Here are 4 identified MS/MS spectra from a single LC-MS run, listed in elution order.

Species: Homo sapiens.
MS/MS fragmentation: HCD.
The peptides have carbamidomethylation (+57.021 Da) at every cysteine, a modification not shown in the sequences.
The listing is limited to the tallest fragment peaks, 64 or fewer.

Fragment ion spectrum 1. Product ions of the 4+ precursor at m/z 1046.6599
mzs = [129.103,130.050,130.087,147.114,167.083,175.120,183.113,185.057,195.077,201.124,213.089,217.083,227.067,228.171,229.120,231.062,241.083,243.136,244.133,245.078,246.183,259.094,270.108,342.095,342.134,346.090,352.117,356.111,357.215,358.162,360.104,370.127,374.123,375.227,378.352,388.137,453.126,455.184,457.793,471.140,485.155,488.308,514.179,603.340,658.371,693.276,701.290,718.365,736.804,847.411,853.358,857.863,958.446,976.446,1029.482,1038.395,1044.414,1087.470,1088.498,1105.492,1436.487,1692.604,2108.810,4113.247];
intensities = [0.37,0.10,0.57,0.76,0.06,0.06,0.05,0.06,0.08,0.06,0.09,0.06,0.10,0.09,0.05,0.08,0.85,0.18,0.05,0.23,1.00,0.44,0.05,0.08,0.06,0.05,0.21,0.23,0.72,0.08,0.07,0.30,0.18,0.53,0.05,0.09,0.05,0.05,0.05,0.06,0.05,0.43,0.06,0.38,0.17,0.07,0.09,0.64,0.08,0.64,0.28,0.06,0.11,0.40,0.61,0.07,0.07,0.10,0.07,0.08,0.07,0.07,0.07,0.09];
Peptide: AEGPDEDSSNRENAIEDEEEEEEEDDDEEEDDLEVK isolated at M+1, 90%
Theoretical neutral mass: 4181.5960 Da; Stretches of unproven order: A1-N13, I15-E16, D17-E19, E20-D27
Matched peaks: y1-H2O (129.10), y1-NH3 (130.09), y1 (147.11), internal DL-CO (201.12), internal PD (213.09), internal DE-CO (217.08), internal DE-H2O (227.07), y2-H2O (228.17), internal DL (229.12), internal DD (231.06), internal EE-H2O (241.08), internal IE (243.14), internal DE (245.08), y2 (246.18), internal EE (259.09), internal GPD (270.11), internal DED-H2O (342.10), internal PDE (342.13), internal DDD (346.09), internal EDE-H2O (356.11), y3-H2O (357.22), internal IED (358.16), internal DED (360.10), internal EEE-H2O (370.13), internal EDE (374.12), y3 (375.23), internal EEE (388.14), y4 (488.31), y5 (603.34), b13++ (701.29), y6 (718.37), b14++ (736.80), y7 (847.41), b16++ (857.86), y8-H2O (958.45), y8 (976.45), b19++ (1044.41), y9-H2O (1087.47), y9 (1105.49)

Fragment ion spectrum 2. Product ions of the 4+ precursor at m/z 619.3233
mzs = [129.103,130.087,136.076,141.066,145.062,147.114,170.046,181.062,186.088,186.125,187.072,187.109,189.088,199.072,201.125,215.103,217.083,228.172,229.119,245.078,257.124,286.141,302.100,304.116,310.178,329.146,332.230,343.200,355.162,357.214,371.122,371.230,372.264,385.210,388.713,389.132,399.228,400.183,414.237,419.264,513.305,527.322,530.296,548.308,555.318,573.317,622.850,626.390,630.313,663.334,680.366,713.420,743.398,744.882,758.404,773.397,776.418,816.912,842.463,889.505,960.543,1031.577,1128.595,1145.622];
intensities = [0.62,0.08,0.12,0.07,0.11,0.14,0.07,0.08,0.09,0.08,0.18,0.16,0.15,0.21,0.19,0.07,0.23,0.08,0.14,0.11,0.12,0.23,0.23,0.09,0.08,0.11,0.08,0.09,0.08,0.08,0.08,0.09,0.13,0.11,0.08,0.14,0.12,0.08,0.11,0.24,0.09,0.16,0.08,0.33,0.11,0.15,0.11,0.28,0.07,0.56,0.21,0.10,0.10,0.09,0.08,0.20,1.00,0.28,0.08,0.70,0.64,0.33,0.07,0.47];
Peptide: VKDLGLSESGEDVNAAILDESGKK, 99%
Theoretical neutral mass: 2473.2548 Da; Stretches of unproven order: V1-K2, L4-G5, G22-K23
Matched peaks: y1-H2O (129.10), y1-NH3 (130.09), internal SG (145.06), y1 (147.11), internal NA (186.09), internal GK (186.13), internal GE (187.07), internal DV-CO (187.11), internal SE-CO (189.09), internal SE-H2O (199.07), internal LS (201.13), internal DV (215.10), internal SE (217.08), b2 (228.17), internal DL (229.12), internal ED (245.08), internal NAA (257.12), internal DLG (286.14), internal GED (302.10), internal SES (304.12), internal DVN (329.15), y3 (332.23), b3 (343.20), b7++ (357.21), internal LGLS (371.23), y7++ (388.71), internal SGED (389.13), internal DLGL (399.23), internal DVNA (400.18), internal KDLG (414.24), y4 (419.26), b5 (513.31), y5-H2O (530.30), y5 (548.31), y11++ (573.32), y12++ (622.85), b6 (626.39), y6 (663.33), y13++ (680.37), b7 (713.42), y14++ (744.88), y7-H2O (758.40), y15++ (773.40), y7 (776.42), y16++ (816.91), b8 (842.46), y8 (889.51), y9 (960.54), y10 (1031.58), y11-NH3 (1128.60), y11 (1145.62)

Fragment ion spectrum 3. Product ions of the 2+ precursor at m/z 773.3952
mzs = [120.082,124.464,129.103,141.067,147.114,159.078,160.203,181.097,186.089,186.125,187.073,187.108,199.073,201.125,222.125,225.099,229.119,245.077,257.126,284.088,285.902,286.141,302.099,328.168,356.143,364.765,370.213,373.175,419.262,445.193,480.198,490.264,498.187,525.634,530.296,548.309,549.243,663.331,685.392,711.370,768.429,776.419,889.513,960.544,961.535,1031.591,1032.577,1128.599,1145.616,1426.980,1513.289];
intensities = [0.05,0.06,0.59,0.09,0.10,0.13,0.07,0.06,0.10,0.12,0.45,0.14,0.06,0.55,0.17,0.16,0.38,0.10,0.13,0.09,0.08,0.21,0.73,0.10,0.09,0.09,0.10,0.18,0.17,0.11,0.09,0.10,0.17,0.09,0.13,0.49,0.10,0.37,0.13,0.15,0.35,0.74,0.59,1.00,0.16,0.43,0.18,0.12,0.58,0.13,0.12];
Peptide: GEDVNAAILDESGKK, 99%
Theoretical neutral mass: 1544.7682 Da; Stretches of unproven order: G1-E2, S12-K14
Matched peaks: y1-H2O (129.10), y1 (147.11), a2 (159.08), internal NA (186.09), internal GK (186.13), b2 (187.07), internal LD-CO (201.13), internal LD (229.12), internal ED (245.08), internal NAA (257.13), b3-H2O (284.09), b3 (302.10), internal NAAI (370.21), y4 (419.26), internal LDES (445.19), b5-NH3 (498.19), y5-H2O (530.30), y5 (548.31), y6 (663.33), y7 (776.42), y8 (889.51), y9 (960.54), y10 (1031.59), y11-NH3 (1128.60), y11 (1145.62)

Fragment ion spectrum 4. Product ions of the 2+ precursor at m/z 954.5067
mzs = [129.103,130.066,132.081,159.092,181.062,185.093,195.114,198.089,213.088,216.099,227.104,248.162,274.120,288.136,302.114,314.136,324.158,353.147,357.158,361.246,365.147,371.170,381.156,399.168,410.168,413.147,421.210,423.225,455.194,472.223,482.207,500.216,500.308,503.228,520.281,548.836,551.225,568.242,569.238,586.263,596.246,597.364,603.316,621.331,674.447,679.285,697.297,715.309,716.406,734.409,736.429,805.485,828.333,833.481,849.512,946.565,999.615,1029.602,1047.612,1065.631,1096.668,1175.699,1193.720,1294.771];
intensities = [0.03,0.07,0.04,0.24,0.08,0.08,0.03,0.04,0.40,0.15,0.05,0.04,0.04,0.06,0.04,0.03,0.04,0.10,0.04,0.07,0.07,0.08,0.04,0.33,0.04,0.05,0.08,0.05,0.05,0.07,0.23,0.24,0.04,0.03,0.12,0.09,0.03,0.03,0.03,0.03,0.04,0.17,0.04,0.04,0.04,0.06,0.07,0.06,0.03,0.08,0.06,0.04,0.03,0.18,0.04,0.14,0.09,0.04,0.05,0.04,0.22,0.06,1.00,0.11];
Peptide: SQPDWTPPPEVTLVLTK, 90%
Theoretical neutral mass: 1907.0040 Da; Stretches of unproven order: S1-Q2, P3-W5, P9-V11, T12-V14, T16-K17
Matched peaks: y1-H2O (129.10), Imm-W (159.09), internal PD-CO (185.09), internal PP (195.11), b2-H2O (198.09), internal PD (213.09), b2 (216.10), internal PE (227.10), y2 (248.16), internal DW-CO (274.12), internal WT (288.14), internal DW (302.11), internal PPE (324.16), y3 (361.25), internal PDW (399.17), b4-H2O (410.17), internal PPPE (421.21), internal PPEV (423.23), internal PDWT (500.22), y9++ (500.31), internal PPPEV (520.28), y10++ (548.84), b5-H2O (596.25), y11++ (597.36), internal PPPEVT (621.33), y6 (674.45), b6-H2O (697.30), b6 (715.31), y9 (999.62), y10 (1096.67), y11 (1193.72), y12 (1294.77)